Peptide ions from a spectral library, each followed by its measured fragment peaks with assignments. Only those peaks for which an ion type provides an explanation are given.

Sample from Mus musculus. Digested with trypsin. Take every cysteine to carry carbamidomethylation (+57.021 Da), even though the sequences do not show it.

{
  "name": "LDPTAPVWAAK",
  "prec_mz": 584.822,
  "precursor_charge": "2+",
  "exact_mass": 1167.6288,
  "ms2": [[129.102,573,"y1-H2O"],[130.086,192,"y1-NH3"],[147.112,335,"y1"],[201.123,555,"a2"],[229.117,202,"b2"],[470.766,894,"y9++"],[671.386,999,"y6"],[742.424,765,"y7"],[843.470,800,"y8"],[940.526,311,"y9"],[951.485,534,"b9"],[1022.521,202,"b10"]]
}
Conf.: 99%

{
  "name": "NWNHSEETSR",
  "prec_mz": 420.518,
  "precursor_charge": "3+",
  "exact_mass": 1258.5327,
  "ms2": [[102.055,558,"E immonium"],[110.072,999,"H immonium"],[175.119,707,"y1"],[363.199,217,"y3"],[492.241,285,"y4"],[621.289,243,"y5"],[708.313,312,"y6"]]
}
Conf.: 99%

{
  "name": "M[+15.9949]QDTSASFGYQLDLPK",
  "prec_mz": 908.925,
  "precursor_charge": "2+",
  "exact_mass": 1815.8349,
  "ms2": [[101.071,133,"Q immonium"],[129.102,192,"y1-H2O"],[136.076,160,"Y immonium"],[147.113,121,"y1"],[212.103,194,"b2-CH4SO"],[226.156,196,"y2-H2O"],[244.166,999,"y2"],[259.074,241,"b2-NH3"],[276.101,506,"b2"],[292.129,79,"internal YQ"],[327.131,138,"b3-CH4SO"],[349.150,77,"internal GYQ"],[357.177,90,"internal QLD"],[357.249,261,"y3"],[391.127,399,"b3"],[472.277,193,"y4"],[492.176,165,"b4"],[585.365,235,"y5"],[713.422,165,"y6"],[933.507,281,"y8"],[1080.575,252,"y9"],[1167.610,324,"y10"],[1238.642,200,"y11"],[1325.674,218,"y12"],[1426.711,174,"y13"],[1541.744,162,"y14"]]
}
Conf.: 99%

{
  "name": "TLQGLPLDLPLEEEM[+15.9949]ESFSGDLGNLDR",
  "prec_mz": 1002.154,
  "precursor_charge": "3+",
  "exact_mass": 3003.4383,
  "ms2": [[101.071,264,"Q immonium"],[120.081,441,"F immonium"],[175.119,530,"y1"],[183.149,265,"internal LP-CO"],[186.088,184,"internal QG"],[187.144,298,"a2"],[211.144,243,"internal LP"],[215.139,211,"b2"],[277.085,167,"internal EM[+15.9949]"],[290.145,199,"y2"],[299.171,257,"internal LQG"],[326.171,685,"b3-NH3"],[340.188,202,"internal PLE"],[343.198,153,"b3"],[382.208,258,"b4-H2O"],[400.220,407,"b4"],[439.255,295,"internal LPLD"],[469.226,171,"internal PLEE"],[485.310,333,"a5"],[495.292,273,"b5-H2O"],[513.304,326,"b5"],[517.272,148,"y4"],[574.294,635,"y5"],[687.378,639,"y6"],[802.406,194,"y7"],[859.426,653,"y8"],[946.458,999,"y9"],[951.557,161,"b9"],[1027.451,191,"y18++"],[1093.527,489,"y10"],[1180.559,528,"y11"],[1309.598,263,"y12"]]
}
Conf.: 99%